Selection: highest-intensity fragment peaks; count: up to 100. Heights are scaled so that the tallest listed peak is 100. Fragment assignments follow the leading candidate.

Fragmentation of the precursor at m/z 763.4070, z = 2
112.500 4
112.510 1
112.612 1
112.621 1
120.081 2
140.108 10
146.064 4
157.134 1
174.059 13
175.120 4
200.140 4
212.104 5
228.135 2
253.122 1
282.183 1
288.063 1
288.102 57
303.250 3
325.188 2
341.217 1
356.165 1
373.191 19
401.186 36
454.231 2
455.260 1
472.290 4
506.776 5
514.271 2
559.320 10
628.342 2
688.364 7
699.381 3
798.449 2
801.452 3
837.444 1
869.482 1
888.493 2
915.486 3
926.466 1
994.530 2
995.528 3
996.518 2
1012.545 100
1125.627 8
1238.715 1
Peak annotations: y1 +R 175.120 | y4 +PVT 472.290 | y5 +S 559.320 | y6 +E 688.364 | y7 +I 801.452 | y8 +N 915.486 | y9 +P 1012.545 | y9 2+ 506.776 | y10 +L 1125.627 | y11 +L 1238.715 | b1 +(+42.01)-M 174.059 | b2 +N 288.102 | b3 +L 401.186 | b4 +L 514.271 | y4-NH3 455.260 | y9-H2O 994.530 | a1 146.064 | a3 373.191 | int NL-CO 200.140 | int PN 212.104 | int NL 228.135 | int LPN 325.188 | int NLL 341.217 | int PNIE 454.231
Possible identities: {"(+42.01)-MNLLPNIESPVTR": "firm, 99%"}
PTMs: acetylation on the N-terminus
Share of listed intensity explained: 87%
Bond coverage: 10 of 12
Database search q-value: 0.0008
Source protein: 26S proteasome regulatory subunit 6A (PSMC3, P17980)
Precursor neutral mass: 1524.799 Da
Stretches of unproven order: P10-T12

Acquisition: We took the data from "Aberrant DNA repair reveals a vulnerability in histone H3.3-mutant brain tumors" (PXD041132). Origin (species): Homo sapiens. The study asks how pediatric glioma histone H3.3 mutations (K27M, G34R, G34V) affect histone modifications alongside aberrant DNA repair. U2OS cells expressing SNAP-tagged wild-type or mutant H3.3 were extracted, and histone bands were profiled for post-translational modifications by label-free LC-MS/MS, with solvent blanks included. Sample conditions: strain: U2OS; material: cells (histone gel bands from total extract). Proteins were proteolysed with trypsin. Run on Q Exactive HF, fragmented with HCD.